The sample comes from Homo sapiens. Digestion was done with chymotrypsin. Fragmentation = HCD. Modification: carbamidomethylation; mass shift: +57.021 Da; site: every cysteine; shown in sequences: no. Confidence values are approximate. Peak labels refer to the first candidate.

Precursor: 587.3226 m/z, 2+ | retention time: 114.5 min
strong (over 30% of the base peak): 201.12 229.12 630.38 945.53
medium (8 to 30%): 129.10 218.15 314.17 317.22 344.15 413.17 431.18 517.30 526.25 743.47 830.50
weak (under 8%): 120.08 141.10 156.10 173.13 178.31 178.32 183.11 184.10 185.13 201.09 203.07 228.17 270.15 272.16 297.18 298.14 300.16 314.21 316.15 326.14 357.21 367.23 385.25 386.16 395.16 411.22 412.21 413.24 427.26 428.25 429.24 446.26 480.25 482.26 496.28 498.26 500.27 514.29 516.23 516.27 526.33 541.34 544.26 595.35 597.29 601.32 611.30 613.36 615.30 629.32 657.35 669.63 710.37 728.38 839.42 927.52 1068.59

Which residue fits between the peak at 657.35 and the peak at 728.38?
The peaks are 71.03 apart, matching alanine (A) with residue mass 71.04.

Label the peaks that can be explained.
218.15 is y(2) +KA | 317.22 is y(3) +V | 446.26 is y(4) +E | 517.30 is y(5) +A | 630.38 is y(6) +I | 743.47 is y(7) +I | 830.50 is y(8) +S | 945.53 is y(9) +D | 229.12 is b(2) +DL | 344.15 is b(3) +D | 431.18 is b(4) +S | 544.26 is b(5) +I | 657.35 is b(6) +I | 728.38 is b(7) +A | 428.25 is y(4)-H2O | 429.24 is y(4)-NH3 | 500.27 is y(5)-NH3 | 613.36 is y(6)-NH3 | 927.52 is y(9)-H2O | 326.14 is b(3)-H2O | 413.17 is b(4)-H2O | 526.25 is b(5)-H2O | 710.37 is b(7)-H2O | 839.42 is b(8)-H2O | 201.12 is a(2) | 316.15 is a(3) | 516.27 is a(5) | 185.13 is IA internal | 201.09 is AE internal | 203.07 is DS internal | 228.17 is VK internal | 300.16 is AEV internal | 314.17 is IAE internal | 314.21 is SII internal | 357.21 is EVK internal | 385.25 is SIIA internal | 413.24 is IAEV internal | 427.26 is IIAE internal

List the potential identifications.
DLDSIIAEVKA
Confidence in the match: 0.99

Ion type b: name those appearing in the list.
b2, b3, b4, b5, b6 and b7.